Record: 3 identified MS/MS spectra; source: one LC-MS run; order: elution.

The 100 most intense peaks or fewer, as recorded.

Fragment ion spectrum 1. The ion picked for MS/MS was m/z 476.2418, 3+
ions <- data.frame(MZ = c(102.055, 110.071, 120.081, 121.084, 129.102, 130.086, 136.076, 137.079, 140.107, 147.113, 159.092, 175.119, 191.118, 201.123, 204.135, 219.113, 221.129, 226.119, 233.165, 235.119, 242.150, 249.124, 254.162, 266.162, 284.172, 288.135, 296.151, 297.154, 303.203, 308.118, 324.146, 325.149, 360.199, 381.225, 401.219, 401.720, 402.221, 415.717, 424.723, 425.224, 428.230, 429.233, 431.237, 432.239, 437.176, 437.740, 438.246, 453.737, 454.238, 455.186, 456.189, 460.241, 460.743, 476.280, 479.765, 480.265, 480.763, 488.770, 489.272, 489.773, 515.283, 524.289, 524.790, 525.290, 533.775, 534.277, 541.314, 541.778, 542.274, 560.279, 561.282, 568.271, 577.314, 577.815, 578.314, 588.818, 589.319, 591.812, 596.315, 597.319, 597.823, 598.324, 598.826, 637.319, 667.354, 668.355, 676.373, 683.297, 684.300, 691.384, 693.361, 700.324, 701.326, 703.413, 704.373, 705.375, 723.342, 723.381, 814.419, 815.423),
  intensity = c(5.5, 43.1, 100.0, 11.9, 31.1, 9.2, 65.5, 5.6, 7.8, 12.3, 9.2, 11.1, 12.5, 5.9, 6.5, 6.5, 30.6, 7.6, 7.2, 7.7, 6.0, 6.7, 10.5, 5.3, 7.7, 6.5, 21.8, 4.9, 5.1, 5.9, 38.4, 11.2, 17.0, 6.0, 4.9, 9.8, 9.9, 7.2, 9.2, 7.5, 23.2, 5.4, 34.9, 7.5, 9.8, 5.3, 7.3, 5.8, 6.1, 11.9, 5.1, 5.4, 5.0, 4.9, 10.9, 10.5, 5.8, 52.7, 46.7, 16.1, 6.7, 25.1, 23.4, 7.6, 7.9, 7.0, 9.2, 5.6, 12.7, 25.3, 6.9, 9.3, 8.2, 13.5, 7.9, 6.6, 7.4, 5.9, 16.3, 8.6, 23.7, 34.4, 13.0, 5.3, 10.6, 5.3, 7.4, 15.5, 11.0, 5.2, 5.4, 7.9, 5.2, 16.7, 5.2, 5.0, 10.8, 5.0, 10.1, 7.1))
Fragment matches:
y1 +R: 175.119
y3 +GQ: 360.199
y4 +A: 431.237
y5 +E: 560.279
y6 +Y: 723.342
b2 +K(+56.03)G: 242.150
b3 +W: 428.230
b4 +L: 541.314
b5 +Y: 704.373
y5-H2O: 542.274
b4-NH3: 524.289
immonium E: 102.055
immonium Y: 136.076
immonium W: 159.092
immonium Y M+1: 137.079
b3 M+1: 429.233
y4 M+1: 432.239
b4-NH3 M+1: 525.290
y5 M+1: 561.282
Interpretation: K(+56.03)GWLYYEAGQR
Confidence in the match: 85%
Close rivals: something else - 15%

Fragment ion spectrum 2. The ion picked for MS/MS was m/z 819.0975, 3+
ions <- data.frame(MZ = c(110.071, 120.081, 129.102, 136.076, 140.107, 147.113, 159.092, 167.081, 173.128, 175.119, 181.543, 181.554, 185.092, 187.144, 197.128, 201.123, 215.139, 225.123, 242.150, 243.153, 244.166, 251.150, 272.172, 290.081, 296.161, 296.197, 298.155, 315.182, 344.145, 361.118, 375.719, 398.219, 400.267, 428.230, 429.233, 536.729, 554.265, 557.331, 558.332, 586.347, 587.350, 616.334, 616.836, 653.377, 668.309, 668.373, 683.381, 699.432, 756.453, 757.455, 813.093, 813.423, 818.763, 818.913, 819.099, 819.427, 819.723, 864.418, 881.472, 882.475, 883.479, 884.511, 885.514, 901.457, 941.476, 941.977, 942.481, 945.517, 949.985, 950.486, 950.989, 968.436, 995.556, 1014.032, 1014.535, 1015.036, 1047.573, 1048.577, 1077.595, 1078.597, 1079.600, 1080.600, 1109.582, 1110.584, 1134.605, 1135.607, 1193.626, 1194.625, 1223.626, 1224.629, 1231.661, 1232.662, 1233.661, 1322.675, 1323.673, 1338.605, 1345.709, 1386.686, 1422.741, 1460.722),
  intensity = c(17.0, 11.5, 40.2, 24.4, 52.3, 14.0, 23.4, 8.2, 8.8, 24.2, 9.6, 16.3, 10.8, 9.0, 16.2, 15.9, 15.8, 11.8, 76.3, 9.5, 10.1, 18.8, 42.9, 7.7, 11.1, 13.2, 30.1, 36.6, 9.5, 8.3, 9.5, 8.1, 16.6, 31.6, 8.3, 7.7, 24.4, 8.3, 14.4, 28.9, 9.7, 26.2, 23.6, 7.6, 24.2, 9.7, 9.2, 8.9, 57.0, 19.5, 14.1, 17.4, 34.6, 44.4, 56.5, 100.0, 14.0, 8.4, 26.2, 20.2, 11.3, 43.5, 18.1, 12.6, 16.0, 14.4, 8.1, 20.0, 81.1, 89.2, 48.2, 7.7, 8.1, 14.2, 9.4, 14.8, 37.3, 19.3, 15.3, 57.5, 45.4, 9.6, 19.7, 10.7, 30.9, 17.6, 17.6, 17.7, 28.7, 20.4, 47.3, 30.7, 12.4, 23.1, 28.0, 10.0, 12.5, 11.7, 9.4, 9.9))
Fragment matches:
y1 +R: 175.119
y2 +P: 272.172
y3 +K: 400.267
y4 +W: 586.347
y5 +I: 699.432
y6 +G: 756.453
y7 +Q: 884.511
y8 +Y: 1047.573
y9 +S: 1134.605
y10 +P: 1231.661
y10 2+: 616.334
y11 +N: 1345.709
y12 +D: 1460.722
y15 2+ +PMI: 901.457
y16 2+ +P: 949.985
y17 2+ +K: 1014.032
b2 +GK(+56.03): 242.150
b3 +W: 428.230
b5 +KP: 653.377
b6 2+ +P: 375.719
b7 +M: 881.472
b9 +ID: 1109.582
b10 +N: 1223.626
y16-NH3 2+: 941.476
b2-NH3: 225.123
precursor-NH3 3+: 813.093
precursor 3+: 818.763
internal PS-H2O: 167.081
internal PS: 185.092
internal WK: 315.182
internal PPMID: 554.265
internal PPMIDN: 668.309
immonium Y: 136.076
immonium W: 159.092
b2 M+1: 243.153
b3 M+1: 429.233
y4 M+1: 587.350
y10 2+ M+1: 616.836
y6 M+1: 757.455
precursor-NH3 3+ M+1: 813.423
precursor 3+ M+1: 819.099
precursor 3+ M+2: 819.427
b7 M+1: 882.475
b7 M+2: 883.479
y7 M+1: 885.514
y16-NH3 2+ M+1: 941.977
y16-NH3 2+ M+2: 942.481
y16 2+ M+1: 950.486
y16 2+ M+2: 950.989
y17 2+ M+1: 1014.535
y17 2+ M+2: 1015.036
y8 M+1: 1048.577
b9 M+1: 1110.584
y9 M+1: 1135.607
b10 M+1: 1224.629
y10 M+1: 1232.662
y10 M+2: 1233.661
Interpretation: GK(+56.03)WKPPMIDNPSYQGIWKPR isolated at M+1
Confidence in the match: 90%

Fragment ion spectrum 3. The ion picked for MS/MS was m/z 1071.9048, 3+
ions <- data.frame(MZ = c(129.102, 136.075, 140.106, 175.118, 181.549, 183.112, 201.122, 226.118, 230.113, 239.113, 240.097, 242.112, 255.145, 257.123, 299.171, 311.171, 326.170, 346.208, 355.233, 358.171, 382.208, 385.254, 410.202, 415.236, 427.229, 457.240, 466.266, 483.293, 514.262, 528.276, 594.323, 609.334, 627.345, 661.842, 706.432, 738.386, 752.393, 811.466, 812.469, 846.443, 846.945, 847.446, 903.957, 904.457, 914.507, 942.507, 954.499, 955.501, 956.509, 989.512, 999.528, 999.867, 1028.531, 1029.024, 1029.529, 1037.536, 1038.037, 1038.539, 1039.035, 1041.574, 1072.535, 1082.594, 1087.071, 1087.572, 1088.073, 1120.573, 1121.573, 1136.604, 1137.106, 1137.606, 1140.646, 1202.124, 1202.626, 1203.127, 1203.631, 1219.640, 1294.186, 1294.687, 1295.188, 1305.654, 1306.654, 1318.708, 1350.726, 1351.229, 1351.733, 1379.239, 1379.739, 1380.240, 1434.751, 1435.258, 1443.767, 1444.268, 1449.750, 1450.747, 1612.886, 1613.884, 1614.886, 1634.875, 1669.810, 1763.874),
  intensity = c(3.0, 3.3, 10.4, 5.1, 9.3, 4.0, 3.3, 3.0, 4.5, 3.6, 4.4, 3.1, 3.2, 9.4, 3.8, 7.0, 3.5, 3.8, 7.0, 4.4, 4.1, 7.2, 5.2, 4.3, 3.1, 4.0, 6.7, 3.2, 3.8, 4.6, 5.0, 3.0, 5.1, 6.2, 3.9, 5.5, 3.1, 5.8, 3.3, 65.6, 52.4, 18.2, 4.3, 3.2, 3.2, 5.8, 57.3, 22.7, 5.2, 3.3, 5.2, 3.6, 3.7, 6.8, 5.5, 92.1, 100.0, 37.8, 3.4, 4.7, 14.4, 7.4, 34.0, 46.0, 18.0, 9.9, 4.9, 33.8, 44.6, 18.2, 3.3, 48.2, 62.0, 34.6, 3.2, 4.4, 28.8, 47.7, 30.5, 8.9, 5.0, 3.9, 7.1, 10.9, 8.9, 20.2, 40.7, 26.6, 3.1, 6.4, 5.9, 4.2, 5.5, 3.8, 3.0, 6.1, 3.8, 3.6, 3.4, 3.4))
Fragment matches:
y1 +R: 175.118
y3 +LP: 385.254
y8: 954.499
y11 2+ +PRD: 661.842
y15 2+: 846.443
y16 2+ +D: 903.957
y19 2+ +PGL: 1037.536
y20 2+ +V: 1087.071
y21 2+ +V: 1136.604
y22 2+ +M: 1202.124
y23 2+ +K(+56.03): 1294.186
y25 2+ +GL: 1379.239
b2 +VT: 201.122
b4 +QQ: 457.240
b5 +G: 514.262
b6 +L: 627.345
b7 +K(+56.03): 811.466
b8 +M: 942.507
b9 +V: 1041.574
b10 +V: 1140.646
y2-NH3: 255.145
y11-NH3: 1305.654
y19-H2O 2+: 1028.531
y19-NH3 2+: 1029.024
y26-NH3 2+: 1434.751
b2-H2O: 183.112
b3-H2O: 311.171
b6-H2O: 609.334
a8: 914.507
internal TQ: 230.113
internal QQ: 257.123
internal QGL: 299.171
internal GLK(+56.03): 355.233
internal TQQ: 358.171
internal K(+56.03)MV: 415.236
internal QQGL: 427.229
internal QGLK(+56.03): 483.293
b7 M+1: 812.469
y15 2+ M+1: 846.945
y15 2+ M+2: 847.446
y16 2+ M+1: 904.457
y8 M+1: 955.501
y8 M+2: 956.509
y19-NH3 2+ M+1: 1029.529
y19 2+ M+1: 1038.037
y19 2+ M+2: 1038.539
y19 2+ M+3: 1039.035
y20 2+ M+1: 1087.572
y20 2+ M+2: 1088.073
y21 2+ M+1: 1137.106
y21 2+ M+2: 1137.606
y22 2+ M+1: 1202.626
y22 2+ M+2: 1203.127
y22 2+ M+3: 1203.631
y23 2+ M+1: 1294.687
y23 2+ M+2: 1295.188
y11-NH3 M+1: 1306.654
y25 2+ M+1: 1379.739
y25 2+ M+2: 1380.240
y26-NH3 2+ M+1: 1435.258
Interpretation: VTQQGLK(+56.03)MVVPGLDGAQIPRDPSQQELPR
Confidence in the match: 90%

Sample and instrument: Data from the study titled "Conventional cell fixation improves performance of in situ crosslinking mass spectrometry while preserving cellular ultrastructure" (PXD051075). Species in the dataset: Escherichia coli and Homo sapiens. The sample: strain: A549; material: cells; treatment: no fixation; dose: 1 mM labeling reagent; time: 30 min labeling; medium: Ham's F-12K with 10% FBS. enzyme=trypsin. MS2 spectra: HCD, acquired on Orbitrap Eclipse.